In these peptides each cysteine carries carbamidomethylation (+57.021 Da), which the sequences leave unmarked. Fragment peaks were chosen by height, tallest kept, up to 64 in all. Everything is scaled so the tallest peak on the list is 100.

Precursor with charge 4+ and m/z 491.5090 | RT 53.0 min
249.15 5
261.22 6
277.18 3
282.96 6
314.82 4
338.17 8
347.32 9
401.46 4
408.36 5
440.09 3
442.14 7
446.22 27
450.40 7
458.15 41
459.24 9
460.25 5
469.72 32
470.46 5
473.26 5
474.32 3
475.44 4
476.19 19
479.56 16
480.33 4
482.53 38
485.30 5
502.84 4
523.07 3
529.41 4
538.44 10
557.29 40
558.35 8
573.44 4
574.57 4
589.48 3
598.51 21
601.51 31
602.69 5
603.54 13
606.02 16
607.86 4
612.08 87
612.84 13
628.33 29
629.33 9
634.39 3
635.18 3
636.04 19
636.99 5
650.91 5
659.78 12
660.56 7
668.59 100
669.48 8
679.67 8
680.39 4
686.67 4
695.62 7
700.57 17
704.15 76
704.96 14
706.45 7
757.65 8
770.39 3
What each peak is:
450.40	y3 +FKR
347.32	y5++ +EN
538.44	y8++ +RPE
612.08	y9++ +F
668.59	y10++ +L
446.22	y10+++
704.15	y11++ +A
469.72	y11+++
458.15	b4
557.29	b5 +V
628.33	b6 +A
636.04	b11++
700.57	b12++ +E
459.24	b4 isotope
558.35	b5 isotope
629.33	b6 isotope
Ranked matches:
1) RDGEVALFRPEENFKR [very high, 99%]
Theoretical neutral mass: 1962.0072 Da | Explained intensity: 58% | From protein: Probable branched-chain-amino-acid aminotransferase (ilvE, P63512) | Observed mass: 1962.007 Da

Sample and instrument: The origin of the sample is Staphylococcus aureus subsp. aureus str. Newman. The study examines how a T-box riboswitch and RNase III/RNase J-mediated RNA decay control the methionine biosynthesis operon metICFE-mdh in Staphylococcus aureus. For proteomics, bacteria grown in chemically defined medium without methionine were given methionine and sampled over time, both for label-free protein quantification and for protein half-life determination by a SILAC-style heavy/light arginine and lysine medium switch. The sample: strain: Newman; material: cells; medium: chemically defined medium without methionine; treatment: methionine addition after methionine deprivation; dose: 10 mM methionine; time: 60 min after methionine addition; method: Orbitrap Elite, label-free. Peptides were produced with trypsin as the protease. Method used for fragmentation: CID. Fragment masses are of low resolution, good to about 0.5 m/z.